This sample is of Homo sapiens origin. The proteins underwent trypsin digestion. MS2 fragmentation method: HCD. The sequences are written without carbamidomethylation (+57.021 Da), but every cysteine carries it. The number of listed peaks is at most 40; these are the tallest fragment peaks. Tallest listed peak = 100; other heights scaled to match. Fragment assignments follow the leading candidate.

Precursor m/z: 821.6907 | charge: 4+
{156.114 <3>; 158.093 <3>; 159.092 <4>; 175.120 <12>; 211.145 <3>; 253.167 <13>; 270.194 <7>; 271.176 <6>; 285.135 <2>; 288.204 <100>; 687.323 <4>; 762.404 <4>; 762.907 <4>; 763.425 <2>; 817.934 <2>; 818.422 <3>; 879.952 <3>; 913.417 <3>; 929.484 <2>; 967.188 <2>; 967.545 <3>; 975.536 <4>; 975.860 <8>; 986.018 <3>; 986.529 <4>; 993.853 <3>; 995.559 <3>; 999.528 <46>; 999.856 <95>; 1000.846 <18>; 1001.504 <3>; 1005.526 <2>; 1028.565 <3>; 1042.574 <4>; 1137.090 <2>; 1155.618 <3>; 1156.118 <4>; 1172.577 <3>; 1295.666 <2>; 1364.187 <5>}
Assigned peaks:
y1-NH3 158.093
immonium W 159.092
y1 175.120
internal-LP 211.145
b2-NH3 253.167
b2 270.194
y2-NH3 271.176
internal-HF 285.135
y2 288.204
y12 2+ 763.425
y6 818.422
b13 2+ 879.952
b14 2+ 929.484
b15 2+ 986.018
b8 995.559
b23 3+ 999.528
b23 3+ 13C 999.856
y23 3+ 1005.526
b16 2+ 1042.574
b18 2+ 1155.618
b18 2+ 13C 1156.118
First choice: LRHFVGWVWYEREVILPERWTQDLR, probability 90%
Mods: none
Elemental formula: C155H227N43O37
Calculated mass: 3282.7203 Da
Precursor mass error: +4.1 ppm
Explained intensity: 80%
Backbone bonds with an ion: 10 of 24
Source protein: Beta-glucuronidase (GUSB, P08236)
Organism: Homo sapiens
Measured neutral mass: 3282.734 Da